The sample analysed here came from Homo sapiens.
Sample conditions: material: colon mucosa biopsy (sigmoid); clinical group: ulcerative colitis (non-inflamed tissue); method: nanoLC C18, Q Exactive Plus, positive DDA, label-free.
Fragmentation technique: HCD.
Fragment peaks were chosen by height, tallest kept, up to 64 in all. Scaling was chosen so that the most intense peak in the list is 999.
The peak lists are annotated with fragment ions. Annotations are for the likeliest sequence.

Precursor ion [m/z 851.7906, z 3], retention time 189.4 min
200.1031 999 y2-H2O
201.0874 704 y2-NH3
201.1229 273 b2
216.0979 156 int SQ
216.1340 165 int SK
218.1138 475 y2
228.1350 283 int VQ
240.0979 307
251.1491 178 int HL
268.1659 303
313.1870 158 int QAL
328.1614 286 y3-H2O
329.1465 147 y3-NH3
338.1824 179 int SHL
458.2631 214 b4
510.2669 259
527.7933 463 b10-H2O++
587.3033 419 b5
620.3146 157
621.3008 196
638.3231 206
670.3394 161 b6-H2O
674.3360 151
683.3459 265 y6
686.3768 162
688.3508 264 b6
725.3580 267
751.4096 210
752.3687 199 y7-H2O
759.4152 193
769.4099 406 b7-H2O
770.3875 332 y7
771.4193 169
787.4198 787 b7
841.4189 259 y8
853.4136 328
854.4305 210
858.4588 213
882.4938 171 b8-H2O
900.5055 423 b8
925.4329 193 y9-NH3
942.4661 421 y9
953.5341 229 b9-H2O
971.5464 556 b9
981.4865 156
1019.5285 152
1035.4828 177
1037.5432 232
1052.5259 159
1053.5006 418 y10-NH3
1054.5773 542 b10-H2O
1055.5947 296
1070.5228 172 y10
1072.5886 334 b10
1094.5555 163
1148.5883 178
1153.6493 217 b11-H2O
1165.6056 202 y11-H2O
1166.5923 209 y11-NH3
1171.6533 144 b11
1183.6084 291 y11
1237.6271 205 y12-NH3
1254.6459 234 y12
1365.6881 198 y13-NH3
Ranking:
* LSKEETVLATVQALQTASHLSQQA, probability 99%
Modified residues: none | Formula: C109H185N31O39 | Calculated mass: 2552.3446 Da | Precursor error: +2.1 ppm | Protein match: Dolichyl-diphosphooligosaccharide--protein glycosyltransferase subunit 2 (RPN2, P04844) | Residues: 152-175 | Taxon: Homo sapiens | Measured neutral mass: 2552.350 Da